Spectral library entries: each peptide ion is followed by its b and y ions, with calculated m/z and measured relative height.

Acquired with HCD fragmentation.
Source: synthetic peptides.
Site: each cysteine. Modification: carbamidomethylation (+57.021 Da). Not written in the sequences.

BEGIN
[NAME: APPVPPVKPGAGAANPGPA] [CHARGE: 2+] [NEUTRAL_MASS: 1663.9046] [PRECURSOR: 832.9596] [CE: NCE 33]
m/z,RA (%),ion
1300.7008,100,y15
266.1499,84,b3
169.0972,81,b2
365.2183,52,b4
797.4410,30,y18²⁺
879.4319,30,y11
187.1077,24,y2
1496.8220,19,y17
788.4357,17,b18²⁺
650.8541,16,y15²⁺
1203.6481,13,y14
341.1819,9,y4
602.3276,9,y14²⁺
244.1292,8,y3
END

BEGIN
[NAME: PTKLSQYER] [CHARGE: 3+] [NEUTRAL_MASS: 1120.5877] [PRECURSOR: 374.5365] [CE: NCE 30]
m/z,RA (%),ion
175.1190,100,y1
467.2249,28,y3
795.3995,25,y6
682.3155,16,y5
512.7747,11,y8²⁺
304.1616,10,y2
462.2509,8,y7²⁺
595.2834,6,y4
327.2027,3,b3
199.1077,3,b2
END

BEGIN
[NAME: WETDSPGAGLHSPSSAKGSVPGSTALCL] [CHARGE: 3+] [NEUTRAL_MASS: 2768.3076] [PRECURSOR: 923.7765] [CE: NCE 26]
m/z,RA (%),ion
292.1326,100,y2
818.4077,36,y8
316.1292,34,b2
1239.5984,17,b26²⁺
1183.0564,17,b25²⁺
976.4609,13,b20²⁺
405.2166,11,y3
1227.6001,8,y26²⁺
417.1768,6,b3
1119.5627,6,y24²⁺
1076.0468,6,y23²⁺
532.2038,6,b4
619.2358,5,b5
1147.5378,5,b24²⁺
917.4761,5,y9
1238.5437,4,b12
878.4384,4,y18²⁺
1014.4527,4,b10
1097.0140,3,b23²⁺
883.4106,3,b18²⁺
926.9266,3,b19²⁺
132.1019,1,y1
END